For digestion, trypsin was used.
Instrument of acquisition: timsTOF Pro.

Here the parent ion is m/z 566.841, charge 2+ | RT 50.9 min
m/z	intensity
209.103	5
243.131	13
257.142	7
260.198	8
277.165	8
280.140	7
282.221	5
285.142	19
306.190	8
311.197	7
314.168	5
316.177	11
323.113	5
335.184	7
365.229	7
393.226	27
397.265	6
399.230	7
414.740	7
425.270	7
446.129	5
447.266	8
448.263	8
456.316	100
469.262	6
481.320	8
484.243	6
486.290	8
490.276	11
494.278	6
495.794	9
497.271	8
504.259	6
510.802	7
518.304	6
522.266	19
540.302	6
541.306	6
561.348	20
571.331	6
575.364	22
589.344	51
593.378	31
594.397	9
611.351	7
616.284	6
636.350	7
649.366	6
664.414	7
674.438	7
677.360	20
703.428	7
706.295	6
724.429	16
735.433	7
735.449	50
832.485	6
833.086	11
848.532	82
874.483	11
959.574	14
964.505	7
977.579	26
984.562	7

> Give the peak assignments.
260.198 is y2 | 456.316 is y4 | 593.378 is y5 | 664.414 is y6 | 977.579 is y9 | 469.262 is b4 | 540.302 is b5 | 677.360 is b6 | 959.574 is y9-H2O | 649.366 is a6

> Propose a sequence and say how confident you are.
- [+42.0106]-LLAEAHPVLK (confidence 95%)
- [+42.0106]-LLEAAHPVLK (confidence 5%)
These differ by one swap of neighbours.

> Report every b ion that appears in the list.
b4, b5 and b6.

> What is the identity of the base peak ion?
The m/z 456.316 peak is y4, meaning the last 4 residues (PVLK), charge 1+.

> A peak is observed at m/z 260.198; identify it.
m/z 260.198, ion y2, the last 2 residues (LK), charge 1+.

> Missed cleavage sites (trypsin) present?
There are none.